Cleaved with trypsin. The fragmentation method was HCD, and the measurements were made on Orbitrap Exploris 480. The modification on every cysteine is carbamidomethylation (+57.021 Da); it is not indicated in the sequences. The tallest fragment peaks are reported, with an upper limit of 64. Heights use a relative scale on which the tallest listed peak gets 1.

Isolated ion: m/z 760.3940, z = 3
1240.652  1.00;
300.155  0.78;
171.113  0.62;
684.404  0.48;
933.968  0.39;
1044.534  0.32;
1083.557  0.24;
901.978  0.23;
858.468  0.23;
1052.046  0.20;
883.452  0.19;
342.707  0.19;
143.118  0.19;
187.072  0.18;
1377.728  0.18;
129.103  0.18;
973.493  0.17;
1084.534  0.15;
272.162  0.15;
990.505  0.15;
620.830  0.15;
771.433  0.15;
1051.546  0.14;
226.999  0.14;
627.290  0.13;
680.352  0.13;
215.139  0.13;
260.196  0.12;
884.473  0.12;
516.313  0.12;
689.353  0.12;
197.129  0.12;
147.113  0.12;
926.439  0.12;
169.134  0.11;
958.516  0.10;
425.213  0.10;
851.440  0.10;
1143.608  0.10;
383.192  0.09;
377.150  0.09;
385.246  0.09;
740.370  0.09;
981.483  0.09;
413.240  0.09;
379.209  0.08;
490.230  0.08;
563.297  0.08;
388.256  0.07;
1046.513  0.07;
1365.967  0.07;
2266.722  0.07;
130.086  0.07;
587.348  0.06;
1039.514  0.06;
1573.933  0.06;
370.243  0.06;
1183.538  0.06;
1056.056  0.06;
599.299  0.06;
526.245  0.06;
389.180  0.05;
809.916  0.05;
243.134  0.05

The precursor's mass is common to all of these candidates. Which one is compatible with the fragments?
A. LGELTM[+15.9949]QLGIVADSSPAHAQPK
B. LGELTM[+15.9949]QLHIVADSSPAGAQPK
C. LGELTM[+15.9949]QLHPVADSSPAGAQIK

C (LGELTM[+15.9949]QLHPVADSSPAGAQIK).

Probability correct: 99%
Explained peaks:
* 129.103 = y1-H2O
* 130.086 = y1-NH3
* 143.118 = a2
* 147.113 = y1
* 169.134 = int(PV-CO)
* 171.113 = b2
* 187.072 = int(GE)
* 197.129 = int(PV)
* 215.139 = int(LT)
* 243.134 = int(EL)
* 260.196 = y2
* 272.162 = a3
* 300.155 = b3
* 342.707 = y7++
* 370.243 = y3-H2O
* 377.150 = int(TM[+15.9949]Q)
* 379.209 = int(QLH)
* 383.192 = int(PVAD)
* 385.246 = a4
* 388.256 = y3
* 413.240 = b4
* 425.213 = int(PAGAQ)
* 490.230 = int(LTM[+15.9949]Q)
* 516.313 = y5
* 526.245 = int(M[+15.9949]QLH)
* 563.297 = y12-H2O++
* 587.348 = y6
* 620.830 = y13++
* 680.352 = y14-H2O++
* 684.404 = y7
* 689.353 = y14++
* 771.433 = y8
* 809.916 = y16++
* 858.468 = y9
* 883.452 = y17++
* 901.978 = y18-CH4SO++
* 933.968 = y18++
* 958.516 = y19-CH4SO++
* 973.493 = y10
* 990.505 = y19++
* 1039.514 = b9
* 1044.534 = y11
* 1046.513 = y20-NH3++
* 1051.546 = y21-CH4SO++
* 1052.046 = y21-CH4SO++ 13C
* 1083.557 = y21++
* 1143.608 = y12
* 1240.652 = y13
* 1377.728 = y14